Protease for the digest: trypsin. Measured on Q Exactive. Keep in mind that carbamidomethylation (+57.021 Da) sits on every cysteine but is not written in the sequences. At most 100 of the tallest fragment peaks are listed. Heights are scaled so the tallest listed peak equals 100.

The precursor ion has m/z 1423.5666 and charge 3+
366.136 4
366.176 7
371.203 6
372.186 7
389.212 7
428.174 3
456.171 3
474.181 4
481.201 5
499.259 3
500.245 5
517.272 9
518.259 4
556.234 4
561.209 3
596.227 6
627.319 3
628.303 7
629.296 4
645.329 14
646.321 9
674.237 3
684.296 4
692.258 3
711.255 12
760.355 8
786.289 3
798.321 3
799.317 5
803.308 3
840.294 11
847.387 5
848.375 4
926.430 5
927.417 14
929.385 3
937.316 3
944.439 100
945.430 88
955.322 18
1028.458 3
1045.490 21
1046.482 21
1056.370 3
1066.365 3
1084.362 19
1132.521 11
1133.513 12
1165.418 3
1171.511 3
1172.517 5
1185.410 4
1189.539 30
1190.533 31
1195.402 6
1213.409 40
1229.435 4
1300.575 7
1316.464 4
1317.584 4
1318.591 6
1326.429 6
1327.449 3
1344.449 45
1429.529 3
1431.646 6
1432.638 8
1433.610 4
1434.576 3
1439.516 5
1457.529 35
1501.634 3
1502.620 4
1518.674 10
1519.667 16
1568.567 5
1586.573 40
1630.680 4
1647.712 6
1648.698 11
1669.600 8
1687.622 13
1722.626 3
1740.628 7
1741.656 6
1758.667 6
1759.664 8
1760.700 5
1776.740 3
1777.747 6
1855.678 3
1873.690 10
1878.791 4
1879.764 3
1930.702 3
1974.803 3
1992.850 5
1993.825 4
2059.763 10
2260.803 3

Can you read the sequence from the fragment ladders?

From precursor m/z 1423.5666 and charge 3+, the neutral mass comes to 4267.678 Da.

In the y series, reading runs from the C-terminus and begins at water plus a proton (19.018):
y ion 389.212: +370.194 = an unresolved gap
y ion 517.272: +128.060 = Q
y ion 645.329: +128.057 = Q
y ion 760.355: +115.026 = D
y ion 847.387: +87.032 = S
y ion 944.439: +97.052 = P
y ion 1045.490: +101.051 = T
y ion 1132.521: +87.031 = S
y ion 1189.539: +57.018 = G
y ion 1431.646: +242.107 = possibly E + L/I, or N + Q (order not shown)
y ion 1518.674: +87.028 = S
y ion 1647.712: +129.038 = E
y ion 1776.740: +129.028 = E
Whole peptide (MH+) minus the last y ion: 2491.95 = an unresolved gap

Start at 1.007 (a proton) and follow the b series from the N-terminus:
b ion 366.176: +365.169 = an unresolved gap
b ion 481.201: +115.025 = D
b ion 596.227: +115.026 = D
b ion 711.255: +115.028 = D
b ion 840.294: +129.039 = E
b ion 955.322: +115.028 = D
b ion 1084.362: +129.040 = E
b ion 1213.409: +129.047 = E
b ion 1344.449: +131.040 = M
b ion 1457.529: +113.080 = L/I
b ion 1586.573: +129.044 = E
b ion 1687.622: +101.049 = T
b ion 1758.667: +71.045 = A
b ion 1873.690: +115.023 = D
b ion 1930.702: +57.012 = G
b ion 2059.763: +129.061 = E

b 2059.763 plus y 1776.740 differs from the neutral mass plus two protons by 433.19 = an unresolved gap

Putting the steps together: <365.169>DDDEDEEMLETADGE<433.19>EES<242.107>GSTPSDQQ<370.194>. This is not a full sequence. L = Leu or Ile.

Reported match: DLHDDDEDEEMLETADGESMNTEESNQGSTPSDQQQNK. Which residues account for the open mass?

DLH weighs 365.170, for the gap of 365.169.
SMNT weighs 433.163, for the gap of 433.19.
NQ weighs 242.102, for the gap of 242.107.
QNK weighs 370.196, for the gap of 370.194.
Total: 4267.667 Da calculated, 4267.678 Da from the precursor.

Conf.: 0.99
Fragment assignments: {"b3": 366.176, "y3-H2O": 371.203, "y3-NH3": 372.186, "y3": 389.212, "int(PSDQ)": 428.174, "int(NTEE)": 474.181, "b4": 481.201, "y4-H2O": 499.259, "y4-NH3": 500.245, "y4": 517.272, "int(PSDQQ)": 556.234, "b5": 596.227, "y5-NH3": 628.303, "y5": 645.329, "int(PSDQQQ)": 684.296, "b6": 711.255, "y6": 760.355, "b7": 840.294, "y7": 847.387, "y8-H2O": 926.430, "y8-NH3": 927.417, "b8-H2O": 937.316, "y8": 944.439, "b8": 955.322, "y9-NH3": 1028.458, "y9": 1045.490, "a9": 1056.370, "b9-H2O": 1066.365, "b9": 1084.362, "y10": 1132.521, "y11-NH3": 1172.517, "a10": 1185.410, "y11": 1189.539, "y11 isotope": 1190.533, "b10-H2O": 1195.402, "b10": 1213.409, "y12-NH3": 1300.575, "b11-H2O": 1326.429, "b11": 1344.449, "a12": 1429.529, "y13": 1431.646, "y13 isotope": 1432.638, "b12-H2O": 1439.516, "b12": 1457.529, "y14-NH3": 1501.634, "y14": 1518.674, "y14 isotope": 1519.667, "b13-H2O": 1568.567, "b13": 1586.573, "y15-NH3": 1630.680, "y15": 1647.712, "b14-H2O": 1669.600, "b14": 1687.622, "b15": 1758.667, "b15 isotope": 1759.664, "y16": 1776.740, "y16 isotope": 1777.747, "b16-H2O": 1855.678, "b16": 1873.690, "b17": 1930.702, "y18-NH3": 1974.803, "b18": 2059.763}